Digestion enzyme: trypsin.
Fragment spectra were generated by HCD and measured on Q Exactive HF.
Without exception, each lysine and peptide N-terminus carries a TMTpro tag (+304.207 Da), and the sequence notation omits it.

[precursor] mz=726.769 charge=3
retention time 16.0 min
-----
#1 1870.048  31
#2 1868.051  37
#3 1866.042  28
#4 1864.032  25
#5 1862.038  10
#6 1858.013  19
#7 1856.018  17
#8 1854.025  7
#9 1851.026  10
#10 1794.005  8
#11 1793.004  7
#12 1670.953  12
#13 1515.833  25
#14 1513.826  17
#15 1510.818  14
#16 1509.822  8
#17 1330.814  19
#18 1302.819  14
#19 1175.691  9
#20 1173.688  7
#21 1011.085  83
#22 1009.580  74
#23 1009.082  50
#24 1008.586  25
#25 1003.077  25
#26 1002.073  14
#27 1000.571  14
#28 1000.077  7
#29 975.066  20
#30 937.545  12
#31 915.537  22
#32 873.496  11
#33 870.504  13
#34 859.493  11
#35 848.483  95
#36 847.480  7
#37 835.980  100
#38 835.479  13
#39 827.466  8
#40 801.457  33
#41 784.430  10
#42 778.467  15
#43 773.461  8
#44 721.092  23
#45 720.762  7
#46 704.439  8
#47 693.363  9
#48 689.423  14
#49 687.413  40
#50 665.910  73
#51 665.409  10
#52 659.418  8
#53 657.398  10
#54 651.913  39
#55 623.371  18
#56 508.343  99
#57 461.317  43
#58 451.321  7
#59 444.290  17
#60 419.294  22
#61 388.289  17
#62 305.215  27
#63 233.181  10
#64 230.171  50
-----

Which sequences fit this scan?
RPENPKPQDGK, almost certain, 99%

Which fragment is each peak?
835.980 -> b9 2+, 508.343 -> y2, 848.483 -> y5, 665.910 -> b6 2+, 461.317 -> b1, 687.413 -> b3, 801.457 -> b4, 305.215 -> cleaved tag, 721.092 -> prec-NH3 3+, 1330.814 -> b6, 623.371 -> y3, 778.467 -> b8 2+, 689.423 -> y7 2+, 1302.819 -> a6, 870.504 -> internal PENPK, 1670.953 -> b9, 859.493 -> y10 2+, 784.430 -> b4-NH3, 657.398 -> b6-NH3 2+, 827.466 -> b9-NH3 2+, 773.461 -> a4, 659.418 -> a3, 720.762 -> prec-H2O 3+, 451.321 -> y1

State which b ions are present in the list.
b1, b3, b4, b6, b8 and b9.

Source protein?
Y-box-binding protein 1 (Ybx1, P62960), residues 289 to 299.